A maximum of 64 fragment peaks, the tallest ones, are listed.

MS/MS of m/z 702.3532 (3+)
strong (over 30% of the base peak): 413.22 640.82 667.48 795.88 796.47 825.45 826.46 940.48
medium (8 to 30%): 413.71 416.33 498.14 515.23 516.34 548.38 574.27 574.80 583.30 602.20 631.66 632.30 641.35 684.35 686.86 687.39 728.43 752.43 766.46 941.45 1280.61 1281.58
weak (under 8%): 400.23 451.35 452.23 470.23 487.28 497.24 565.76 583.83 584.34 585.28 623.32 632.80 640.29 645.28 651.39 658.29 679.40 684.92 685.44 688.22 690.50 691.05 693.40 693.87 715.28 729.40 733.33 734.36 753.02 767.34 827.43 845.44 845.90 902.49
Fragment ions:
* 516.34 = y4
* 728.43 = y6
* 825.45 = y7
* 413.22 = y7²⁺
* 940.48 = y8
* 686.86 = y9²⁺
* 752.43 = y10²⁺
* 845.44 = y12²⁺
* 902.49 = y13²⁺
* 515.23 = b5
* 733.33 = b7
* 583.30 = b8²⁺
* 1280.61 = b9
* 640.82 = b9²⁺
* 497.24 = b5-H2O
* 498.14 = b5-NH3
* 715.28 = b7-H2O
* 487.28 = a5
* 574.27 = a6 or b8-H2O²⁺
* 602.20 = b6 or y13³⁺
* 632.30 = b9-NH3²⁺ or b9-H2O²⁺
* 729.40 = y6 M+1
* 826.46 = y7 M+1
* 941.45 = y8 M+1
* 1281.58 = b9 M+1
Ranked matches:
1. DGENVSMK(tmtpro)DPPDLLDR - very high, 99%
Mods: a TMTpro tag on K8
Chemical formula: C82[13C]7H146N22[15N]2O32S
Theoretical neutral mass: 2104.0431 Da
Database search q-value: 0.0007
Source protein: Spermatid perinuclear RNA-binding protein (STRBP, Q96SI9)
Observed mass: 2104.038 Da
Order taken from the database: D1-E3, P11-D12, L13-R16

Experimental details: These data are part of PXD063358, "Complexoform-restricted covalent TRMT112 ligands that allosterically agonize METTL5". The sample under study is from Homo sapiens. Protein cleavage by trypsin. Fragmentation by CID. The fragment scans are low resolution (about ±0.5 m/z).